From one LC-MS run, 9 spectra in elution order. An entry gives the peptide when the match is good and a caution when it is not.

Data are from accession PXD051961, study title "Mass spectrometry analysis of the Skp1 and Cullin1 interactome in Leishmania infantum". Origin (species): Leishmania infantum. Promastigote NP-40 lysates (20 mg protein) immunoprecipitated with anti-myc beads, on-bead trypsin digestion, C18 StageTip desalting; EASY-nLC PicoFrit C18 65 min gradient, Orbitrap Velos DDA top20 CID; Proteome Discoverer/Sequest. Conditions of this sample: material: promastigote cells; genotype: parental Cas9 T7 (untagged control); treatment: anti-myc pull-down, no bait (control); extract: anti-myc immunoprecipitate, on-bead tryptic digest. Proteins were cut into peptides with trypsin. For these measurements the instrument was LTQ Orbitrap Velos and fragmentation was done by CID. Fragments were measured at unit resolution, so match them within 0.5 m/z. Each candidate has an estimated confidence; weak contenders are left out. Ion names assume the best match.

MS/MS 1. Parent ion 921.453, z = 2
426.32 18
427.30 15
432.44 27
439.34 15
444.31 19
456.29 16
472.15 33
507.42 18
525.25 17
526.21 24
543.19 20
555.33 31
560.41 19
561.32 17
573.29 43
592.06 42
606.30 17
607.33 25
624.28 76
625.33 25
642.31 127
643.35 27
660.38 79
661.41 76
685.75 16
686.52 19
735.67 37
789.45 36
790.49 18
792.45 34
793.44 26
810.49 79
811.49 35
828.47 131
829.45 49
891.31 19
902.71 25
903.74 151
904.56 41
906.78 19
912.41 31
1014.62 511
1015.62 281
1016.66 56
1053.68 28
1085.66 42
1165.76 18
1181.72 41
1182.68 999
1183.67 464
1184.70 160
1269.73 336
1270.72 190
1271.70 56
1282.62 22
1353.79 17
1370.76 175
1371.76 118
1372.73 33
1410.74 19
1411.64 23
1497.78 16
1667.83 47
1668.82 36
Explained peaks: 432.44 [y(4)]; 560.41 [y(5)]; 661.41 [y(6)]; 789.45 [y(7)]; 1014.62 [y(9)]; 1085.66 [y(10)]; 1182.68 [y(11)]; 592.06 [y(11)(2+)]; 1269.73 [y(12)]; 1370.76 [y(13)]; 735.67 [y(14)(2+)]; 472.15 [b(5)]; 573.29 [b(6)]; 660.38 [b(7)]; 828.47 [b(9)]; 1053.68 [b(11)]; 1181.72 [b(12)]; 1282.62 [b(13)]; 1410.74 [b(14)]; 1497.78 [b(15)]; 1667.83 [b(17)]; 555.33 [b(6)-H2O]; 642.31 [b(7)-H2O]; 810.49 [b(9)-H2O]; 790.49 [y(7)+i]; 811.49 [b(9)-H2O+i]; 829.45 [b(9)+i]; 1015.62 [y(9)+i]; 1183.67 [y(11)+i]; 1270.72 [y(12)+i]; 1371.76 [y(13)+i]; 1668.82 [b(17)+i]
Best match: AGEDVTSPAPQQTQSGIR (confidence 99%)

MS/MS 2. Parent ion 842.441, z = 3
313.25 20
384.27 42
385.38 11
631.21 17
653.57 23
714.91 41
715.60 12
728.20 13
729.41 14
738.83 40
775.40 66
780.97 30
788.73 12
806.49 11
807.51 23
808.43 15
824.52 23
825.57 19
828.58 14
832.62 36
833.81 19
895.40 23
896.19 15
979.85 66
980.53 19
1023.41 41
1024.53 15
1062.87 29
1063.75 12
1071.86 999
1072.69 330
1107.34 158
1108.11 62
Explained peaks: 895.40 [y(18)(2+)]; 1023.41 [y(21)(2+)]; 1071.86 [y(22)(2+)]; 714.91 [y(22)(3+)]; 1107.34 [y(23)(2+)]; 384.27 [b(4)]; 385.38 [b(4)+i]
Best match: LAQAPSPALPTSSSVASAHTTNAFAK (confidence 60%)

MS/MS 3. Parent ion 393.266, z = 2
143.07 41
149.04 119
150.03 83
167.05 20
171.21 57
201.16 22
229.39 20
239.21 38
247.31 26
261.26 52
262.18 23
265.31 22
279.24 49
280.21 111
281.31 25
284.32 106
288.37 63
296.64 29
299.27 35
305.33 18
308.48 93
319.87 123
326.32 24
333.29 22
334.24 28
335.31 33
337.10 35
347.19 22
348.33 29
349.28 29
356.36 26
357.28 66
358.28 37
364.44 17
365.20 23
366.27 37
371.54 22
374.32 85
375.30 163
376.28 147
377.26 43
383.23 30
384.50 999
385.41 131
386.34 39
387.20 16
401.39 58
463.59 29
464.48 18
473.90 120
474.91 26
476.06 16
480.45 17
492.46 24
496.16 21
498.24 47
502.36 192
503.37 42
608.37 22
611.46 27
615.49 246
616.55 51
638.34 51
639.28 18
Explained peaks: 288.37 [y(2)]; 401.39 [y(3)]; 502.36 [y(4)]; 615.49 [y(5)]; 308.48 [y(5)(2+)]; 171.21 [b(2)]; 284.32 [b(3)]; 611.46 [b(6)]; 480.45 [b(5)-H2O]; 384.50 [parent-H2O(2+)]; 503.37 [y(4)+i]; 616.55 [y(5)+i]
Best match: GLLTLLR (confidence 95%)

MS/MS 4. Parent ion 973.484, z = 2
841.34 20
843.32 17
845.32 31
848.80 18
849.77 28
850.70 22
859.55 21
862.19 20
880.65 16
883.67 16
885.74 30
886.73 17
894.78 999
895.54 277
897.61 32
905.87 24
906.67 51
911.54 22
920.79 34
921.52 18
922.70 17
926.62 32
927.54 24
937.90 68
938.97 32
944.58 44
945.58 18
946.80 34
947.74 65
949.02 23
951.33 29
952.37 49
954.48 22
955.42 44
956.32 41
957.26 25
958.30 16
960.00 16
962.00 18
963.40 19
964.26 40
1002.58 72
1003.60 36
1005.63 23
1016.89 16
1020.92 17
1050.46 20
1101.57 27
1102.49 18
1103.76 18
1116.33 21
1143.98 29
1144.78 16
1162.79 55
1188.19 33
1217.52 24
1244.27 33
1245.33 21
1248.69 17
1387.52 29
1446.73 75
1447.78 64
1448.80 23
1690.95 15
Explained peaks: 1002.58 [y(9)]; 1101.57 [y(10)]; 1446.73 [y(13)]; 894.78 [y(16)(2+)]; 845.32 [b(8)]; 944.58 [b(9)]; 926.62 [b(9)-H2O]; 927.54 [b(9)-H2O+i]; 945.58 [b(9)+i]; 1003.60 [y(9)+i]; 1102.49 [y(10)+i]; 1447.78 [y(13)+i]
Best match: GTPPFPTFVPSEEENLGK (confidence 90%)

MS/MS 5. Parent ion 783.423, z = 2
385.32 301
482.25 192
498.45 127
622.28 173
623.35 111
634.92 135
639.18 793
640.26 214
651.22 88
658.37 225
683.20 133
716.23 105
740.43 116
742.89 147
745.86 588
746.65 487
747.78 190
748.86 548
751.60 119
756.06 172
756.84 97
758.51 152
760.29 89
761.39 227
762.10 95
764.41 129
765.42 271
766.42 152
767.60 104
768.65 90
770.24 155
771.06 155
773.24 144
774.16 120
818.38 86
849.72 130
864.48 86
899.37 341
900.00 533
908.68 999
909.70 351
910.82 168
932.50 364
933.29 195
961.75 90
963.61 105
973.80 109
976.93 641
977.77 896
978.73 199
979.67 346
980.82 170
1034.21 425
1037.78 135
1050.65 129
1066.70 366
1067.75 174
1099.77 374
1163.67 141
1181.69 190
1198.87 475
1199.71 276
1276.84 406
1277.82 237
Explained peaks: 385.32 [y(3)]; 498.45 [y(4)]; 740.43 [y(6)]; 908.68 [y(8)]; 979.67 [y(9)]; 1066.70 [y(10)]; 1276.84 [y(12)]; 639.18 [y(12)(2+)]; 658.37 [b(6)]; 1181.69 [b(11)]; 482.25 [b(4)-H2O]; 1050.65 [b(10)-H2O]; 1163.67 [b(11)-H2O]; 909.70 [y(8)+i]; 980.82 [y(9)+i]; 1067.75 [y(10)+i]; 1277.82 [y(12)+i]
Best match: EC(cam)PLSAPAELLPLR (confidence 99%)

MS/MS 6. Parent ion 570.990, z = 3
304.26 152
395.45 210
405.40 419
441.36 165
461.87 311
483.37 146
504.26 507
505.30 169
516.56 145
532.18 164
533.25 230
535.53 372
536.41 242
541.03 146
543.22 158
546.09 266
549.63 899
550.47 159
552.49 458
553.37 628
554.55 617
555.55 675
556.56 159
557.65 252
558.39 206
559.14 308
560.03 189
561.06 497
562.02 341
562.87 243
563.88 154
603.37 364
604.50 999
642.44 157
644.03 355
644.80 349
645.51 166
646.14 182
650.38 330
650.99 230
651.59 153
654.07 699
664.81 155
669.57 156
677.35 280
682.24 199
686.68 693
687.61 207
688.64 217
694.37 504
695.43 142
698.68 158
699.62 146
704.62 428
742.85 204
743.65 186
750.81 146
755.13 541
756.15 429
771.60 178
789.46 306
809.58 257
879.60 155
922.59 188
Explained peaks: 304.26 [y(2)]; 504.26 [y(4)]; 603.37 [y(5)]; 789.46 [y(6)]; 395.45 [y(6)(2+)]; 441.36 [b(6)]; 809.58 [b(10)]; 922.59 [b(11)]; 461.87 [b(11)(2+)]; 604.50 [b(13)(2+)]; 654.07 [b(14)(2+)]; 704.62 [b(15)(2+)]; 405.40 [b(10)(2+) or y(3)]; 505.30 [y(4)+i]
Best match: VAAAGATPAVLWVVTER (confidence 90%)

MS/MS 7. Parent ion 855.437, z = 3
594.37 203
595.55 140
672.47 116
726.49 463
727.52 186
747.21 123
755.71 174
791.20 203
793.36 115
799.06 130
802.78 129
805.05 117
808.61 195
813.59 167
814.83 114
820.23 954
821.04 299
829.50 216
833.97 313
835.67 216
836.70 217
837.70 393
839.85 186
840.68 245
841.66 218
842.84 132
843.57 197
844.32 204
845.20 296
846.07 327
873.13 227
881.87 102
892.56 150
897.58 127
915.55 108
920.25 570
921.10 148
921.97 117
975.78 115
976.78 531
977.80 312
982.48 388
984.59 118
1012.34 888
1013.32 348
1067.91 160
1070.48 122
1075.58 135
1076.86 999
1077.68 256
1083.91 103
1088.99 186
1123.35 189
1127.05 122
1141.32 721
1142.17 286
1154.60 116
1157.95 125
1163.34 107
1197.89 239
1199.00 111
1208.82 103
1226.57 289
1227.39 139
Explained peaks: 1070.48 [y(9)]; 976.78 [y(17)(2+)]; 1012.34 [y(18)(2+)]; 1076.86 [y(19)(2+)]; 1141.32 [y(20)(2+)]; 1197.89 [y(21)(2+)]; 984.59 [b(9)]; 1154.60 [b(11)]; 726.49 [y(6) or b(7)]; 920.25 [y(16)(2+) or b(17)(2+)]
Best match: LGLEEALEEAVLLNSEQPPGHYR (confidence 99%)

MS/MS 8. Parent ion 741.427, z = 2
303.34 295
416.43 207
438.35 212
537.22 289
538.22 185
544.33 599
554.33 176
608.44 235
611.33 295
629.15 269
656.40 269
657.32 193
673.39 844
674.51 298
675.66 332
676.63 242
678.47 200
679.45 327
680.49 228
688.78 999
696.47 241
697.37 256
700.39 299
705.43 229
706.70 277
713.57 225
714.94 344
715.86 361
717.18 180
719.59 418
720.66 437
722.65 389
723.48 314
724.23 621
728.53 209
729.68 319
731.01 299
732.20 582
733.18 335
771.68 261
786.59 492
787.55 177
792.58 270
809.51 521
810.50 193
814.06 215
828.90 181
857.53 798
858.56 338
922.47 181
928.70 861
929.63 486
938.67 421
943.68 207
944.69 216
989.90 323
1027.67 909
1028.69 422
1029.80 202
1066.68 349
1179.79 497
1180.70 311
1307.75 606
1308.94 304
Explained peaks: 303.34 [y(2)]; 416.43 [y(3)]; 544.33 [y(4)]; 673.39 [y(5)]; 786.59 [y(6)]; 857.53 [y(7)]; 928.70 [y(8)]; 1027.67 [y(9)]; 554.33 [b(6)]; 696.47 [b(8)]; 809.51 [b(9)]; 938.67 [b(10)]; 1066.68 [b(11)]; 1179.79 [b(12)]; 1307.75 [b(13)]; 438.35 [b(5)-NH3]; 608.44 [b(7)-NH3]; 678.47 [b(8)-H2O]; 792.58 [b(9)-NH3]; 656.40 [y(5)-NH3 or y(12)(2+)]; 732.20 [parent-H2O(2+)]; 674.51 [y(5)+i]; 787.55 [y(6)+i]; 810.50 [b(9)+i]; 858.56 [y(7)+i]; 929.63 [y(8)+i]; 1028.69 [y(9)+i]; 1180.70 [b(12)+i]; 1308.94 [b(13)+i]
Best match: GIANVVAALEQLQR (confidence 99%)

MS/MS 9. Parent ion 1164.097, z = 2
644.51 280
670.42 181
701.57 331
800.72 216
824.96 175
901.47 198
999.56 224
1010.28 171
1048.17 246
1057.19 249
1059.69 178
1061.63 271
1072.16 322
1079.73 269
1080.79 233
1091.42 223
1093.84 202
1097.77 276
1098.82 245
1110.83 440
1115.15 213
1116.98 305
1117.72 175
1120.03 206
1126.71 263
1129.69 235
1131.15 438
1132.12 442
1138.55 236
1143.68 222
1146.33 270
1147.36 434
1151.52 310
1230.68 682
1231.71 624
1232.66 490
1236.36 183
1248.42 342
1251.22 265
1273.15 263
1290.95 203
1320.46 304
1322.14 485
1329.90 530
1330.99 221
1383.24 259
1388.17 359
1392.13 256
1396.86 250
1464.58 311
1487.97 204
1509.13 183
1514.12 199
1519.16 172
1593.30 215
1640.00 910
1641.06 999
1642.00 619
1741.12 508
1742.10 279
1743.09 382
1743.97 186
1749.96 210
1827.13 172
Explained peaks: 644.51 [y(6)]; 701.57 [y(7)]; 800.72 [y(8)]; 1230.68 [y(11)]; 1329.90 [y(12)]; 1640.00 [y(15)]; 1741.12 [y(16)]; 1097.77 [b(10)]; 670.42 [b(6)-H2O]; 1079.73 [b(10)-H2O]; 1080.79 [b(10)-H2O+i]; 1231.71 [y(11)+i]; 1330.99 [y(12)+i]; 1641.06 [y(15)+i]; 1742.10 [y(16)+i]
Best match: ETQVETPNVVWEDVGGLLDVK (confidence 90%)